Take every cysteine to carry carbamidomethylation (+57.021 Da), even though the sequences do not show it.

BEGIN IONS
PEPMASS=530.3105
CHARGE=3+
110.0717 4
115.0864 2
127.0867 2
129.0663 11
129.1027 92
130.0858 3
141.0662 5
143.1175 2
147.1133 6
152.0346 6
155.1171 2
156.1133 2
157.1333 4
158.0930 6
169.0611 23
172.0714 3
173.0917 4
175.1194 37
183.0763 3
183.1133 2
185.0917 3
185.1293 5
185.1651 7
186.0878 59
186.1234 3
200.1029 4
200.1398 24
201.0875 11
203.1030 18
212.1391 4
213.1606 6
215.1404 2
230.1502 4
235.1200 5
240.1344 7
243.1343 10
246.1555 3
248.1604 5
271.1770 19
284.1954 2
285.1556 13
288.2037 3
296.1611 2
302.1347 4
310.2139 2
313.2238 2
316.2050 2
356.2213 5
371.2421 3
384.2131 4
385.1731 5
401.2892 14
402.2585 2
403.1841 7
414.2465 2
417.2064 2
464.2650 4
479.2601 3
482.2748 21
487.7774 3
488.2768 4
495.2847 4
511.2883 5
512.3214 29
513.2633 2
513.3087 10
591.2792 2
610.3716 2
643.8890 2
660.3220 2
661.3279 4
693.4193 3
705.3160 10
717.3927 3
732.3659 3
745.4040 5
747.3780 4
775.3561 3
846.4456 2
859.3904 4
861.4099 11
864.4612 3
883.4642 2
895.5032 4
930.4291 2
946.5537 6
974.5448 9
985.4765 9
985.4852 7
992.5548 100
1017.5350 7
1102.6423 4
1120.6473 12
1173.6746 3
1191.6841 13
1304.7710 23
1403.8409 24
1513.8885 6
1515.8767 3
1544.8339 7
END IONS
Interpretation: GQVLAKPGS[+27.9949]IKPHTK
Est. probability: 0.85
Alternatives: something unlisted, probability 0.15
Mods: formylation on S9; Molecular formula: C71H121N21O20; Calculated mass: 1587.9097 Da; Share of listed intensity explained: 58%; Neutral mass: 1587.910 Da; Stretches of unproven order: G1-Q2, G8-I10, P12-H13
Labelled peaks: 147.1133 [y1] | 248.1604 [y2] | 482.2748 [y4] | 610.3716 [y5] | 895.5032 [y8] | 992.5548 [y9] | 1120.6473 [y10] | 1191.6841 [y11] | 1304.7710 [y12] | 1403.8409 [y13] | 186.0878 [b2] | 285.1556 [b3] | 129.1027 [y1-H2O] | 130.0858 [y1-NH3] | 230.1502 [y2-H2O] | 464.2650 [y4-H2O] | 974.5448 [y9-H2O] | 487.7774 [y9-H2O(2+)] | 1102.6423 [y10-H2O] | 1173.6746 [y11-H2O] | 643.8890 [y12-H2O(2+)] | 693.4193 [y13-H2O(2+)] | 1513.8885 [y14-H2O] | 169.0611 [b2-NH3] | 158.0930 [a2] | 157.1333 [int(LA-CO)] | 185.1293 [int(LA)] | 185.1651 [int(VL-CO)] | 200.1398 [int(AK)] | 213.1606 [int(VL)] | 235.1200 [int(PH)] | 284.1954 [int(VLA)] | 313.2238 [int(LAK)] | 511.2883 [int(PGS[+27.9949]IK)] | 110.0717 [imm H]

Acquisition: The sample material stems from Enterobacter cloacae. The protein sample was treated with trypsin for digestion. These spectra were measured on Q Exactive Plus. Peaks come from MaxQuant's processed lists, in which most multiply charged fragments are given as 1+.